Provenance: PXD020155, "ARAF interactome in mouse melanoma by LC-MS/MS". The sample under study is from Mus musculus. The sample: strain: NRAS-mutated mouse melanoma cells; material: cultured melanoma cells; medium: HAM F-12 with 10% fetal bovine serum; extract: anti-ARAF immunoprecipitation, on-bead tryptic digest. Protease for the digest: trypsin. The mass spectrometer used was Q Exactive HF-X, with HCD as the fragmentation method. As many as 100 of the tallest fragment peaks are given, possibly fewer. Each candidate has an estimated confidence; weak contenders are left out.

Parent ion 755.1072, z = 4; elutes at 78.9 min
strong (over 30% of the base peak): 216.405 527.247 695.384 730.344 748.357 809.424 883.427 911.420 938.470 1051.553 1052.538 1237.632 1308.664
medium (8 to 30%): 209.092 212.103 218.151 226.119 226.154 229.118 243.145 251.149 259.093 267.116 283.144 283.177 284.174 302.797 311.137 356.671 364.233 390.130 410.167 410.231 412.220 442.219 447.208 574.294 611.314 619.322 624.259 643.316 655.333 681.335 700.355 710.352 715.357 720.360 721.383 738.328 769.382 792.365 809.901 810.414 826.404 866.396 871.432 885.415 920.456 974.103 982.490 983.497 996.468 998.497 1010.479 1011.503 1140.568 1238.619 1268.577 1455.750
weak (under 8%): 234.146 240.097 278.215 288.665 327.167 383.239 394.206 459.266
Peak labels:
- 911.420: b9
- 1051.553: y9
- 883.427: a9
- 695.384: y6
- 1237.632: y10
- 938.470: y8
- 748.357: b8
- 809.424: y7
- 730.344: b8-H2O
- 1308.664: y11
- 1010.479: b10
- 226.119: PQ internal
- 1268.577: b12
- 284.174: y2
- 619.322: y10^2
- 1455.750: y12
- 412.220: PQSV internal
- 920.456: y8-H2O
- 447.208: b9-H2O^2
- 390.130: EEM internal
- 983.497: a10+i
- 809.901: y13^2
- 982.490: a10
- 311.137: YF internal
- 574.294: b6
- 283.144: YF-CO internal
- 720.360: a8
- 212.103: NP internal
- 229.118: VE internal
- 643.316: b7-H2O
- 259.093: EE internal
- 383.239: y3
First choice: SRSGVSSSYVEEMYFAWLENPQSVHK (99%)
Formula: C134H197N35O43S | Mass error: -0.9 ppm | Protein: 2-oxoglutarate dehydrogenase-like, mitochondrial (Ogdhl, E9Q7L0) | Protein's organism: Mus musculus